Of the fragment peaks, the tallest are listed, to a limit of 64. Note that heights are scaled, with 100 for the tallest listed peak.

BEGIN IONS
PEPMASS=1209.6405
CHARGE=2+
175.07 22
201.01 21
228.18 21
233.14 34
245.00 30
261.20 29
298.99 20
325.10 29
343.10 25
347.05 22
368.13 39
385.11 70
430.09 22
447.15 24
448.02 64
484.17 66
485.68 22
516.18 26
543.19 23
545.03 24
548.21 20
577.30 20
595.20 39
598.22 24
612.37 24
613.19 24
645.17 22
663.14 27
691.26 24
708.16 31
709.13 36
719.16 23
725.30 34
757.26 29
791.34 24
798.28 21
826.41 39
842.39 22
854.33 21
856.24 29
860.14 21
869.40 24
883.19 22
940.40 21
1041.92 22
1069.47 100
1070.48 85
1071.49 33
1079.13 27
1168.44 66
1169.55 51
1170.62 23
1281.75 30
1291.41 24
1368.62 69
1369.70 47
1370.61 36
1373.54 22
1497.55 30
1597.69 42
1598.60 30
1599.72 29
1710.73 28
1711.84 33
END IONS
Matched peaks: 175.07 y1 +R, 385.11 y3 +PI, 484.17 y4 +V, 612.37 y5 +Q, 725.30 y6 +I, 826.41 y7 +T, 1069.47 y9 +NE, 1168.44 y10 +V, 1281.75 y11 +L, 1368.62 y12 +S, 1597.69 y14 +TQ, 1710.73 y15 +I, 261.20 b2 +IF, 708.16 b6, 368.13 y3-NH3, 595.20 y5-NH3, 691.26 b6-NH3, 233.14 a2, 1070.48 y9 isotope, 1169.55 y10 isotope, 1369.70 y12 isotope, 1598.60 y14 isotope, 1711.84 y15 isotope
Candidates, best first:
* IFMSNDITQSLVNETIQVPIR: confident
Elemental formula: C106H176N28O34S
Precursor error: +1.7 ppm
Backbone bonds with an ion: 13 of 20
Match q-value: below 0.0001
Protein match: TPM domain-containing protein (Tery_0033, Q11AC1)
Residues whose order the peaks leave open: I1-F2, M3-D6, T8-Q9, N13-E14, P19-I20

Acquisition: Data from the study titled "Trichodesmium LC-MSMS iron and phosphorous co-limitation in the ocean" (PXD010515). Sample organism: Trichodesmium erythraeum IMS101. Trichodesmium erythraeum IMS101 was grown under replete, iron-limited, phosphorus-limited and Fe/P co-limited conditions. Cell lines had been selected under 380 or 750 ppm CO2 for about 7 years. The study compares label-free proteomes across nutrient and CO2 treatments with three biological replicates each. Recorded for this sample: strain: IMS101. The digestion used trypsin. Measured on Orbitrap Fusion. Fragment tolerance: 0.5 m/z.